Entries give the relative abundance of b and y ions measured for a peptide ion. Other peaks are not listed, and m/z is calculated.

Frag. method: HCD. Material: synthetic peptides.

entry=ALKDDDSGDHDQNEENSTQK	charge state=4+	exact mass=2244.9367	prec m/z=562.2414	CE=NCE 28
ProductMz | rel_int | assignment
147.1128 | 8 | y1+
185.1284 | 9 | b2+
289.1506 | 6 | y5++
329.6558 | 9 | b6++
373.1718 | 13 | b7++
376.2191 | 11 | y3+
463.2511 | 39 | y4+
471.1955 | 7 | b13+++
514.2097 | 8 | b14+++
577.2940 | 76 | y5+
585.2389 | 6 | b11++
649.2682 | 43 | b12++
658.3043 | 23 | b6+
687.9458 | 9 | y18+++
706.2897 | 100 | b13++
770.8110 | 49 | b14++
835.3323 | 17 | b15++
//

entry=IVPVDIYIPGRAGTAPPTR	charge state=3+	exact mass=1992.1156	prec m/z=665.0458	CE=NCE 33
ProductMz | rel_int | assignment
175.1190 | 7 | y1+
213.1598 | 7 | b2+
310.2125 | 1 | b3+
470.2722 | 3 | y4+
540.7991 | 29 | y11++
541.3093 | 13 | y5+
597.3411 | 18 | y12++
678.8727 | 50 | y13++
735.4148 | 35 | y14++
770.4155 | 1 | y8+
792.9283 | 100 | y15++
842.4625 | 29 | y16++
890.9888 | 68 | y17++
//

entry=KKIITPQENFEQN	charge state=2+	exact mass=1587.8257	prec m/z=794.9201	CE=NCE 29
ProductMz | rel_int | assignment
133.0608 | 22 | y1+
257.1972 | 20 | b2+
261.1194 | 43 | y2+
370.2813 | 28 | b3+
390.1619 | 8 | y3+
469.7871 | 2 | b8++
483.3653 | 52 | b4+
526.8086 | 10 | b9++
537.2303 | 7 | y4+
584.4130 | 100 | b5+
600.3428 | 16 | b10++
651.2733 | 5 | y5+
664.8641 | 31 | b11++
681.4658 | 2 | b6+
728.8934 | 48 | b12++
780.3159 | 4 | y6+
809.5244 | 10 | b7+
908.3745 | 2 | y7+
938.5670 | 15 | b8+
1005.4272 | 53 | y8+
1052.6099 | 18 | b9+
1106.4749 | 20 | y9+
1199.6783 | 18 | b10+
1219.5590 | 2 | y10+
1328.7208 | 29 | b11+
1456.7794 | 1 | b12+
//

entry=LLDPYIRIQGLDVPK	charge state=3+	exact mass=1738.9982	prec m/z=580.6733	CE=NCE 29
ProductMz | rel_int | assignment
147.1128 | 4 | y1+
227.1754 | 19 | b2+
244.1656 | 28 | y2+
342.2024 | 12 | b3+
343.2340 | 7 | y3+
439.2551 | 1 | b4+
458.2609 | 1 | y4+
513.3087 | 2 | y9++
569.8508 | 4 | y10++
585.3375 | 1 | b10++
602.3184 | 1 | b5+
628.3665 | 1 | y6+
651.3824 | 6 | y11++
699.9088 | 100 | y12++
748.9272 | 2 | b13++
756.4250 | 1 | y7+
757.4223 | 68 | y13++
797.4536 | 1 | b14++
813.9643 | 11 | y14++
869.5091 | 1 | y8+
1025.6102 | 1 | y9+
//

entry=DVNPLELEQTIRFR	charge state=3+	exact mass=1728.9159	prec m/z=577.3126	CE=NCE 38
ProductMz | rel_int | assignment
175.1190 | 28 | y1+
215.1026 | 23 | b2+
322.1874 | 6 | y2+
329.1456 | 6 | b3+
410.7430 | 11 | y6++
475.2643 | 17 | y7++
531.8063 | 32 | y8++
596.3276 | 51 | y9++
652.8697 | 44 | y10++
701.3961 | 100 | y11++
758.4175 | 38 | y12++
820.4788 | 6 | y6+
949.5214 | 5 | y7+
1062.6055 | 5 | y8+
1191.6481 | 4 | y9+
//

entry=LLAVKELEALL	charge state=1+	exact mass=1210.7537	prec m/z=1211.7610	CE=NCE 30
ProductMz | rel_int | assignment
227.1754 | 35 | b2+
298.2125 | 100 | b3+
397.2809 | 33 | b4+
525.3759 | 16 | b5+
654.4185 | 86 | b6+
767.5026 | 52 | b7+
815.4873 | 21 | y7+
896.5452 | 44 | b8+
914.5557 | 6 | y8+
967.5823 | 60 | b9+
985.5928 | 4 | y9+
1080.6664 | 48 | b10+
1098.6769 | 2 | y10+
//